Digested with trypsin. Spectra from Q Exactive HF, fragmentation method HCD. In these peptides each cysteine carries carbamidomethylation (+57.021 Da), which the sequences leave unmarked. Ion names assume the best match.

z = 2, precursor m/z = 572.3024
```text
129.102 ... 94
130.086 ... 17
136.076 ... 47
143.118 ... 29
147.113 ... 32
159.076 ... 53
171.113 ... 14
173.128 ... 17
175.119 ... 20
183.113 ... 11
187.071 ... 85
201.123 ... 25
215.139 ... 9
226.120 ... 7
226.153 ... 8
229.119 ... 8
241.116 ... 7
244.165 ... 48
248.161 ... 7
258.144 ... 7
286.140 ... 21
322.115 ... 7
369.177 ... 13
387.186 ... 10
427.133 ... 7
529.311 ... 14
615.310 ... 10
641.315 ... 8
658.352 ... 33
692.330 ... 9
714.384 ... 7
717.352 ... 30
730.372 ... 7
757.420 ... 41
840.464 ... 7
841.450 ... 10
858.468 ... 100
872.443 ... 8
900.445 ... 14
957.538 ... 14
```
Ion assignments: 147.113 y1 +K | 244.165 y2 +P | 529.311 y4 +RE | 658.352 y5 +E | 757.420 y6 +V | 858.468 y7 +T | 957.538 y8 +V | 187.071 b2 +DA | 286.140 b3 +V | 387.186 b4 +T | 900.445 b8 | 129.102 y1-H2O | 130.086 y1-NH3 | 226.153 y2-H2O | 840.464 y7-H2O | 369.177 b4-H2O | 159.076 a2 | 258.144 a3 | 872.443 a8 | 143.118 int. AV-CO | 171.113 int. AV | 173.128 int. VT-CO | 183.113 int. VT-H2O | 201.123 int. VT | 229.119 int. VE
What it could be:
- DAVTVEREPK: 99%
Modifications: none
Monoisotopic mass: 1142.5932 Da
Bonds covered: 7 of 9
Observed mass: 1142.590 Da
Order not fixed by the main ion series: D1-A2, R7-E8